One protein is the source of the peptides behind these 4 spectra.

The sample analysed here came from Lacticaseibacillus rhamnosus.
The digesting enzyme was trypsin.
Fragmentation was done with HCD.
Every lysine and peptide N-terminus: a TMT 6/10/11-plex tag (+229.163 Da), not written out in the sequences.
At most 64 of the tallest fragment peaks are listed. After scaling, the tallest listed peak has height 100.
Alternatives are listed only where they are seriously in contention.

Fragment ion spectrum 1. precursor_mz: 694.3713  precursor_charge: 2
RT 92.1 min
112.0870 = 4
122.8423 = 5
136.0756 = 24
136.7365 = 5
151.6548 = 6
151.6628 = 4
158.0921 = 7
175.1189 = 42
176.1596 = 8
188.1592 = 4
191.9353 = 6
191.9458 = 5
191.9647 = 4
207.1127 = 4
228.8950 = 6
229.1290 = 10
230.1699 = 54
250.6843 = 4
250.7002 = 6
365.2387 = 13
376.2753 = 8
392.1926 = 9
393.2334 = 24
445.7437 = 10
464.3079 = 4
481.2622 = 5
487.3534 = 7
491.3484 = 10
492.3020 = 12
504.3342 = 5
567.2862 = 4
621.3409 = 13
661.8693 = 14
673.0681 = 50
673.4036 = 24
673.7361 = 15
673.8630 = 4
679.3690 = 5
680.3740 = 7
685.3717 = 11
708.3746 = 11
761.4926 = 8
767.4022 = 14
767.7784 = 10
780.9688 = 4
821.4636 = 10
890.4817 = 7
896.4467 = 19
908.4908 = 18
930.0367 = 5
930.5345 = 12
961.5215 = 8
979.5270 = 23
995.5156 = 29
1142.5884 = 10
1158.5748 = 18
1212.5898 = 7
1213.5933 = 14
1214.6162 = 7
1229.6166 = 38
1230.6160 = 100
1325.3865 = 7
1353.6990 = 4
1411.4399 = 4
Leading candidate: YVESLSAYAR
Match probability: 0.90
Ion assignments: y1+ 175.1189, y5+ 567.2862, y6+ 680.3740, y7+ 767.4022, y8+ 896.4467, y9+ 995.5156, b1+ 393.2334, b2+ 492.3020, b3+ 621.3409, b4+ 708.3746, b5+ 821.4636, b6+ 908.4908, b7+ 979.5270, b8+ 1142.5884, y1-NH3+ 158.0921, y2-NH3+ 229.1290, y3-NH3+ 392.1926, b6-H2O+ 890.4817, b7-H2O+ 961.5215, a1+ 365.2387, a2+ 464.3079, p-H2O++ 685.3717, immonium R-NH3 112.0870, immonium Y 136.0756, whole tag 230.1699

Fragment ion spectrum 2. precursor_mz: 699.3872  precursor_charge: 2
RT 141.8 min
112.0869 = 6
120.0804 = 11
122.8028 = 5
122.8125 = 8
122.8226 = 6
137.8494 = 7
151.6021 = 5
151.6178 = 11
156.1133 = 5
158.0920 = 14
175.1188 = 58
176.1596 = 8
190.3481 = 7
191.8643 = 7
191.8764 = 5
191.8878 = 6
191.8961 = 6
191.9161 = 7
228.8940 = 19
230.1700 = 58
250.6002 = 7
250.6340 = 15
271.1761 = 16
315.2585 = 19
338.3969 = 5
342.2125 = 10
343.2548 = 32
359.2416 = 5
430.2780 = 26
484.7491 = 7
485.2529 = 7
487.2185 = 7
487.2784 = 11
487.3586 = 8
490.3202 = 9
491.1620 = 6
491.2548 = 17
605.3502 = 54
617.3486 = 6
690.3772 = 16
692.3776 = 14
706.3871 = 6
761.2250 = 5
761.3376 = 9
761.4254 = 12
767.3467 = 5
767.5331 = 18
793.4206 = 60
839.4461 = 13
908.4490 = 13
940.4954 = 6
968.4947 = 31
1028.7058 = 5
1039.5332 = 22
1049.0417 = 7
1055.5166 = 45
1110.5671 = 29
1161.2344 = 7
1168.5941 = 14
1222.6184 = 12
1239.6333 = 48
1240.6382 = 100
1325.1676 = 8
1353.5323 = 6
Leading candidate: LFDSFEAALR
Match probability: 0.99
Ion assignments: y1+ 175.1188, y3+ 359.2416, y4+ 430.2780, y6+ 706.3871, y7+ 793.4206, y8+ 908.4490, y9+ 1055.5166, b1+ 343.2548, b2+ 490.3202, b3+ 605.3502, b4+ 692.3776, b5+ 839.4461, b6+ 968.4947, b7+ 1039.5332, b8+ 1110.5671, y1-NH3+ 158.0920, y2-NH3+ 271.1761, y3-NH3+ 342.2125, a1+ 315.2585, a6+ 940.4954, p-H2O++ 690.3772, immonium R-NH3 112.0869, immonium F 120.0804, whole tag 230.1700

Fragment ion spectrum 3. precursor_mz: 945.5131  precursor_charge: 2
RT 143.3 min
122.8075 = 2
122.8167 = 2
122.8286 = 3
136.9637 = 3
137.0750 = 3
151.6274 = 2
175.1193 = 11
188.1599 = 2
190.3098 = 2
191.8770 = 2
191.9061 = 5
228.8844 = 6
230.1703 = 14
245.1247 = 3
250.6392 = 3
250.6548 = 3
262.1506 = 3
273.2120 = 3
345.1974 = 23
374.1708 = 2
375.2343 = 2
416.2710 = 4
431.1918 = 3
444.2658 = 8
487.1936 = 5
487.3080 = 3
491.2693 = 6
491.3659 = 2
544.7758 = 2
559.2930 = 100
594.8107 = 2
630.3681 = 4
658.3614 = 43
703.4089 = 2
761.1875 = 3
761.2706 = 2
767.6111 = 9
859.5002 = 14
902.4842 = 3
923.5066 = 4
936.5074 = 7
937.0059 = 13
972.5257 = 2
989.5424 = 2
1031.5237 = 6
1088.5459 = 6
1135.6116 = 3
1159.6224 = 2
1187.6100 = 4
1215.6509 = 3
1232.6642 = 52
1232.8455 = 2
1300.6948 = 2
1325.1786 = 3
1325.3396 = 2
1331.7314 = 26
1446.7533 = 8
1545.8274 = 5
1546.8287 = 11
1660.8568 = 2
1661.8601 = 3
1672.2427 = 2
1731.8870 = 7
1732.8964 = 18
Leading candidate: DVDVPFEGVLTNISR
Match probability: 0.99
Ion assignments: y1+ 175.1193, y2+ 262.1506, y3+ 375.2343, y6+ 703.4089, y8+ 859.5002, y10+ 1135.6116, y11+ 1232.6642, y12+ 1331.7314, y13+ 1446.7533, y14+ 1545.8274, b1+ 345.1974, b2+ 444.2658, b3+ 559.2930, b4+ 658.3614, b6+ 902.4842, b7+ 1031.5237, b8+ 1088.5459, b9+ 1187.6100, b10+ 1300.6948, y2-NH3+ 245.1247, a2+ 416.2710, a4+ 630.3681, a9+ 1159.6224, p-H2O++ 936.5074, p-NH3++ 937.0059, int PFE 374.1708, int PFEG 431.1918, whole tag 230.1703

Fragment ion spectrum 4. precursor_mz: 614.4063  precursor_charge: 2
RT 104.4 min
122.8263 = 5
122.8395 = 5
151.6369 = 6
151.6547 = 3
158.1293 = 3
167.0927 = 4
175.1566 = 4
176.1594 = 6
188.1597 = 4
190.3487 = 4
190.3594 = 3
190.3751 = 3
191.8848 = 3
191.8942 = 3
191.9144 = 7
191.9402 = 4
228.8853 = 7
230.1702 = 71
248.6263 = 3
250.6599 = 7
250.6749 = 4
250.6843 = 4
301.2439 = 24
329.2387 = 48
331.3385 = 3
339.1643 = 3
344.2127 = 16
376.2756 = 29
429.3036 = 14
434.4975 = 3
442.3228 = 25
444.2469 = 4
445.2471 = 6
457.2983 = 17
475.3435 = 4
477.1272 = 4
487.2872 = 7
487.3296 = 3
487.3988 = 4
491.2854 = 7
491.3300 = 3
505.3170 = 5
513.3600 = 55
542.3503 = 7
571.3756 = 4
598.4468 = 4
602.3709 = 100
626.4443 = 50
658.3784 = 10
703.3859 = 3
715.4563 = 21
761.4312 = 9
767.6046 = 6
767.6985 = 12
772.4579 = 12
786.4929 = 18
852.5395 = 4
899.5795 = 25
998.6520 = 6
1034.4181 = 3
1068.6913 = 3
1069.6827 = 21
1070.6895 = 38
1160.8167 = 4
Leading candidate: VLALPEK
Match probability: 0.99
Ion assignments: y1+ 376.2756, y2+ 505.3170, y3+ 602.3709, y4+ 715.4563, y5+ 786.4929, y6+ 899.5795, b1+ 329.2387, b2+ 442.3228, b3+ 513.3600, b4+ 626.4443, b6+ 852.5395, a1+ 301.2439, a4+ 598.4468, whole tag 230.1702

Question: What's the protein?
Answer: UvrABC system protein A (uvrA, A0AAX0K4M9).

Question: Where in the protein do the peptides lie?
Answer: YVESLSAYAR (55-64), VLALPEK (141-147), LFDSFEAALR (219-228), DVDVPFEGVLTNISR (369-383).

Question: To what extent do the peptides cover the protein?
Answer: 4% (42 of 964 residues).